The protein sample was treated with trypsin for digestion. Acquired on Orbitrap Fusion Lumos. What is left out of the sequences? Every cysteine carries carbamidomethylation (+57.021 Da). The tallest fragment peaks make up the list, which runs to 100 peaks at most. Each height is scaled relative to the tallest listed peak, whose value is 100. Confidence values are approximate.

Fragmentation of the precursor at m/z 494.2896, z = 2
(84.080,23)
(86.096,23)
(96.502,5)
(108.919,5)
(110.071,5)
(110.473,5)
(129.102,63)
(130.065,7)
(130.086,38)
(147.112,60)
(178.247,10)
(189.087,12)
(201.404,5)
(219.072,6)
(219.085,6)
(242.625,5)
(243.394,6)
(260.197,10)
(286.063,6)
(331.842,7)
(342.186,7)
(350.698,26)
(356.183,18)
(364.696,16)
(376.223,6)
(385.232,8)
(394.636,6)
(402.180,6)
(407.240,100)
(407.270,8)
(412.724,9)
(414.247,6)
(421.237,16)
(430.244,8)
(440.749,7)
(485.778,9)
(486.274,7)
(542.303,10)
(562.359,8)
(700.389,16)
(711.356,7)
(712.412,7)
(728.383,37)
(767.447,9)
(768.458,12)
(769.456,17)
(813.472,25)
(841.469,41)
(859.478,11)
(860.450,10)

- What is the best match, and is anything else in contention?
  KREQWIK
Conf.: 98%

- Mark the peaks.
  m/z 84.080: imm. K-17
m/z 86.096: imm. L/I
m/z 129.102: y1-18
m/z 130.086: y1-17
m/z 147.112: y1
m/z 260.197: y2
m/z 356.183: b5-17^2
m/z 364.696: b5^2
m/z 412.724: b6-17^2
m/z 414.247: b3
m/z 421.237: b6^2
m/z 430.244: y6^2
m/z 485.778: precursor-17^2
m/z 542.303: b4
m/z 700.389: a5
m/z 711.356: b5-17
m/z 728.383: b5
m/z 813.472: a6
m/z 841.469: b6
m/z 859.478: y6

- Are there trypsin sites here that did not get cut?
  Missed cleavages: 2; C-terminal to K1 and R2.

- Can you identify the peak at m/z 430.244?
  That peak, m/z 430.244, is y6^2: the last 6 residues (REQWIK), charge 2+.

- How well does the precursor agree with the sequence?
  -1.5 ppm, based on a calculated m/z of 494.2904.

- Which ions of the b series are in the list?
  b3, b4, b5 and b6.